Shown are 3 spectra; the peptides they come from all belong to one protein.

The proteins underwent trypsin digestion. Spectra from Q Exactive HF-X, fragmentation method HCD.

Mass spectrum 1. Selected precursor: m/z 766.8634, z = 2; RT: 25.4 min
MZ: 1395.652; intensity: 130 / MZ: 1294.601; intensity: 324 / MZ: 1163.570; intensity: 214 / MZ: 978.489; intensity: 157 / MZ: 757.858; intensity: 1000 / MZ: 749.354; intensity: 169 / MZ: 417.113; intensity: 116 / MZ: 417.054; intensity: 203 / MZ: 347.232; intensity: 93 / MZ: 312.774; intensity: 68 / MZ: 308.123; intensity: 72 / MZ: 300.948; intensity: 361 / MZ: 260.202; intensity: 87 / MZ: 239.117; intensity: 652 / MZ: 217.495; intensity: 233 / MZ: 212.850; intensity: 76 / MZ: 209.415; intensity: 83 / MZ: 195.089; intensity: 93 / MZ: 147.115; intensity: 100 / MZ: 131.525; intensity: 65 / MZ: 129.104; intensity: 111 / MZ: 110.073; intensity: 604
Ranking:
  HTMGQTQSGEESLK - 0.99
What each peak is:
757.858	prec-H2O++
239.117	b2
110.073	immonium H
1294.601	y12
1163.570	y11
978.489	y9
1395.652	y13
129.104	y1-H2O
147.115	y1
347.232	y3
260.202	y2

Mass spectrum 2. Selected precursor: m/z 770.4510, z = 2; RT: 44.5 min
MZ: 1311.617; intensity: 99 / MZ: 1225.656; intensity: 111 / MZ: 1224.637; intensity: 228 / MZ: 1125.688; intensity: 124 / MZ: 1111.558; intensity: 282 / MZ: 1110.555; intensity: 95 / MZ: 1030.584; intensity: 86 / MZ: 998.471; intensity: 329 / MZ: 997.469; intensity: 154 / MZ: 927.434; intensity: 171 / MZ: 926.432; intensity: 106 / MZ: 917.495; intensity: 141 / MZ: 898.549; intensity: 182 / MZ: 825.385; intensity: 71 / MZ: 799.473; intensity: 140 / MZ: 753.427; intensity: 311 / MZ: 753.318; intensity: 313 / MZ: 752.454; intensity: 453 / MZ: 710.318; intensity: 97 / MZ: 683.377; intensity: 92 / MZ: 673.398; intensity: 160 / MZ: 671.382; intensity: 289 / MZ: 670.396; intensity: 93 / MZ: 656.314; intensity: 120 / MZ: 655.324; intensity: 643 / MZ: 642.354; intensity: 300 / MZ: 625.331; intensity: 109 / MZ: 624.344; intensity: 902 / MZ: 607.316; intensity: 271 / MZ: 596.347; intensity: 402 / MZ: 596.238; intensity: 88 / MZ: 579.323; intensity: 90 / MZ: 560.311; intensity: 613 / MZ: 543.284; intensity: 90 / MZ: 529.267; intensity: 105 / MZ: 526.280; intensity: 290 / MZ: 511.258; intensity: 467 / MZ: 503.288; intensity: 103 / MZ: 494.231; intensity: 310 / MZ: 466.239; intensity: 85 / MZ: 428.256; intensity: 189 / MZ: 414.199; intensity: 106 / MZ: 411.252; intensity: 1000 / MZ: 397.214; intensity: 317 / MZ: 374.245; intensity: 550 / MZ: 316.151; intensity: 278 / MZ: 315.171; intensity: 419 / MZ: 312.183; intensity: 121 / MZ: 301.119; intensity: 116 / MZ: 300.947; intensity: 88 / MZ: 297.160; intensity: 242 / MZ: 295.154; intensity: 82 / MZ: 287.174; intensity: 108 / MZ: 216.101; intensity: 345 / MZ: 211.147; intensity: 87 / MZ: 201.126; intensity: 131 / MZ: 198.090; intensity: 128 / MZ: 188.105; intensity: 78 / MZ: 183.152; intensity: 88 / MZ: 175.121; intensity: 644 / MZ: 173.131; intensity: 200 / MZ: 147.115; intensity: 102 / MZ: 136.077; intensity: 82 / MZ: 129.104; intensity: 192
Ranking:
  SIDVNIVKPIGEQK - 0.99
What each peak is:
624.344	b6-H2O
511.258	b5-H2O
397.214	b4-H2O
642.354	b6
671.382	y6
316.151	b3
173.131	a2
129.104	y1-H2O
898.549	y8
799.473	y7
201.126	b2
1125.688	y10
625.331	b6-NH3
529.267	b5
147.115	y1
670.396	y12++
Apparently also in the isolation window: NTVIIATSNAGFSDK (2+, m/z 769.41): b2 216.101, b3 315.171, b4 428.256, y8 825.385, y9 926.432, y10 997.469, y11 1110.555

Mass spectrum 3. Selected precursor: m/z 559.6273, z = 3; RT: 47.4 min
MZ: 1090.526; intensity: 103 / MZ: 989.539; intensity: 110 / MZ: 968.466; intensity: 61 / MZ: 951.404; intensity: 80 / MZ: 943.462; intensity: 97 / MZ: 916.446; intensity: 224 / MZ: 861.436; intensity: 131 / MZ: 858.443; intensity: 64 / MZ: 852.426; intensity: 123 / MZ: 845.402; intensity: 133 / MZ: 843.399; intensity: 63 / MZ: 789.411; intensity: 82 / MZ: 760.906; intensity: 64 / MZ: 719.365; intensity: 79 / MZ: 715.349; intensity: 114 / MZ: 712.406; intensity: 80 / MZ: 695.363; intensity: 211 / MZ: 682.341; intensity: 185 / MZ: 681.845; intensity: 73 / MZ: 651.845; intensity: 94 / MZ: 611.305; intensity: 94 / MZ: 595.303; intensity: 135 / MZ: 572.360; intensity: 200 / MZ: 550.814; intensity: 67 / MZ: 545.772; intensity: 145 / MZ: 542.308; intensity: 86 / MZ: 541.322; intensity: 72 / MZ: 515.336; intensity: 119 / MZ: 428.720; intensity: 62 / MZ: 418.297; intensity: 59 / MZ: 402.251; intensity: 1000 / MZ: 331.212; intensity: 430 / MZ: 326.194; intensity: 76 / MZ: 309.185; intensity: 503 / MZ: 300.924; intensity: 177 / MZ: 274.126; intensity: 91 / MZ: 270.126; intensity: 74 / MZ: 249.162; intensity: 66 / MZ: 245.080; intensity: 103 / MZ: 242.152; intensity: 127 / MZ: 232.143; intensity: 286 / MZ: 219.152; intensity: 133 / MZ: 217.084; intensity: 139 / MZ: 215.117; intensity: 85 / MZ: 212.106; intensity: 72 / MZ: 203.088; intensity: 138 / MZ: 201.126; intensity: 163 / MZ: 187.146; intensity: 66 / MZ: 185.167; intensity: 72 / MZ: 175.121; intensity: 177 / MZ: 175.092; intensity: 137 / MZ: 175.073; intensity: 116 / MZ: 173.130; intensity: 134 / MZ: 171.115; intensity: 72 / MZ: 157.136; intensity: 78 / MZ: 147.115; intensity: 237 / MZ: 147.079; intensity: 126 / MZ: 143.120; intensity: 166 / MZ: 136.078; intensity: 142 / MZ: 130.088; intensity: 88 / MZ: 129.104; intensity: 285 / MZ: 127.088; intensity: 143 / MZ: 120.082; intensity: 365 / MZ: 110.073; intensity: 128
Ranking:
  SSLSLVFSHGESEGLK - 0.99
What each peak is:
120.082	immonium F
129.104	y1-H2O
147.115	y1
695.363	y13++
545.772	y10++
595.303	y11++
110.073	immonium H
147.079	a2
175.073	b2
1090.526	y10
943.462	y9
651.845	y12++
130.088	y1-NH3
719.365	y7
428.720	y8++
Apparently also in the isolation window: DEDNKLQLVHTLNGSGLAVGR (4+, m/z 559.81): y1 175.121, y2 232.143, b2 245.080, y3 331.212, y4 402.251, y5 515.336, y6 572.360, b7 843.399

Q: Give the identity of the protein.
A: ATP-binding protein (KIJ12_01820, A0A9Q3XSH8, Leuconostoc gasicomitatum).

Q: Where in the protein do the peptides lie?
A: SIDVNIVKPIGEQK (363-376), HTMGQTQSGEESLK (557-570), SSLSLVFSHGESEGLK (641-656).

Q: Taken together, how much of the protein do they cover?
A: Together they cover 44 out of 840 residues (5%).